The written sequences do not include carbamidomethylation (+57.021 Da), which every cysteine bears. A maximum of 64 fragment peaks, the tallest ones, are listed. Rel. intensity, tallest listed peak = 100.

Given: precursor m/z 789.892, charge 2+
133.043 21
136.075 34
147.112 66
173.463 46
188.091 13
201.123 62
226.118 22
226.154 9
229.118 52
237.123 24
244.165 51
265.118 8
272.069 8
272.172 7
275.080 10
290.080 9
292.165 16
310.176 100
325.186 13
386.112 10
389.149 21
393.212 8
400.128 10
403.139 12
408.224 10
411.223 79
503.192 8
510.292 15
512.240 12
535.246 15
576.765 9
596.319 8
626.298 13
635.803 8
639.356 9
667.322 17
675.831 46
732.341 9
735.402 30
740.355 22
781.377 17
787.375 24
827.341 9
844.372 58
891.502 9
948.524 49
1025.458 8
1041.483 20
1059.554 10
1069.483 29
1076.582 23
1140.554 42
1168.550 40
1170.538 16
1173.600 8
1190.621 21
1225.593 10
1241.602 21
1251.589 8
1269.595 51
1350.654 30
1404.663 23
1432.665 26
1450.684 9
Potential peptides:
1) VECNQGRPQVTYK [confident]
Monoisotopic mass: 1577.7620 Da
Share of listed intensity explained: 82%
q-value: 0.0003
Identified fragments: 133.04: immonium C(cam) | 136.08: immonium Y | 147.11: y1+ | 201.12: a2+ | 226.12: int PQ | 229.12: b2+ | 237.12: int TY-CO | 265.12: int TY | 272.07: int EC-H2O | 275.08: int CN | 290.08: int EC | 292.17: y2-H2O+ | 310.18: y2+ | 325.19: int PQV | 389.15: b3+ | 393.21: y3-H2O+ | 403.14: int CNQ | 411.22: y3+ | 503.19: b4+ | 510.29: y4+ | 535.25: b9++ | 626.30: b11-H2O++ | 667.32: y11-NH3++ | 675.83: y11++ | 735.40: y6+ | 740.36: y12++ | 781.38: prec-NH3++ | 827.34: b7-NH3+ | 844.37: b7+ | 891.50: y7+ | 948.52: y8+ | 1041.48: a9+ | 1059.55: y9-NH3+ | 1069.48: b9+ | 1076.58: y9+ | 1140.55: a10+ | 1168.55: b10+ | 1173.60: y10-NH3+ | 1190.62: y10+ | 1241.60: a11+ | 1251.59: b11-H2O+ | 1269.60: b11+ | 1350.65: y11+ | 1404.66: a12+ | 1432.67: b12+

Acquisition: Sample conditions: organism: mouse gut microbiome with Escherichia coli spike-in; material: feces peptides spiked with E. coli peptides; treatment: 13C-labeled E. coli peptide spike-in; dose: 2 atom% 13C. Peptides were generated by digestion with trypsin. These are HCD spectra acquired on Orbitrap Fusion.